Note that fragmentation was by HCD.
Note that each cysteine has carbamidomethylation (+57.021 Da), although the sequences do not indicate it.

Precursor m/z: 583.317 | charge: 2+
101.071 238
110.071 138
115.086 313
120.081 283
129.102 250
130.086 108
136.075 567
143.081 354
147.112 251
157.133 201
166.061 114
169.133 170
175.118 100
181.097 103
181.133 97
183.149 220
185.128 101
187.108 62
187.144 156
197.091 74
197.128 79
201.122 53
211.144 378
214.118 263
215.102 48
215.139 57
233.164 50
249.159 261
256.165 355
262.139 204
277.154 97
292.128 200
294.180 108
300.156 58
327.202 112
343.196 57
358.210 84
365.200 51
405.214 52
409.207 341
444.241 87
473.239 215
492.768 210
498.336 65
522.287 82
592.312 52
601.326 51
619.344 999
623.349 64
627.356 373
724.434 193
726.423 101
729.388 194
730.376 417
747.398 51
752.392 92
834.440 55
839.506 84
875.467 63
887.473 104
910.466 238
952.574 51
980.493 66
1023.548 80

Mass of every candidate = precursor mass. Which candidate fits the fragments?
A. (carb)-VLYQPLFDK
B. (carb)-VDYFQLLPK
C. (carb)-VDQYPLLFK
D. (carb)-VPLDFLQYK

Option A: (carb)-VLYQPLFDK. Totals of matched b and y ions: 10 for A, 3 for B, 4 for C and 3 for D.

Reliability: firm
Annotated peaks: 101.071 immonium Q; 115.086 a1; 120.081 immonium F; 129.102 y1-H2O; 130.086 y1-NH3; 136.075 immonium Y; 143.081 b1; 147.112 y1; 183.149 int PL-CO; 211.144 int PL; 249.159 int LY-CO; 256.165 b2; 262.139 y2; 277.154 int LY; 292.128 int YQ; 358.210 int PLF; 365.200 y6-H2O++; 405.214 int LYQ; 409.207 y3; 473.239 int PLFD; 522.287 y4; 619.344 y5; 729.388 y6-H2O; 730.376 y6-NH3; 747.398 y6; 910.466 y7; 1023.548 y8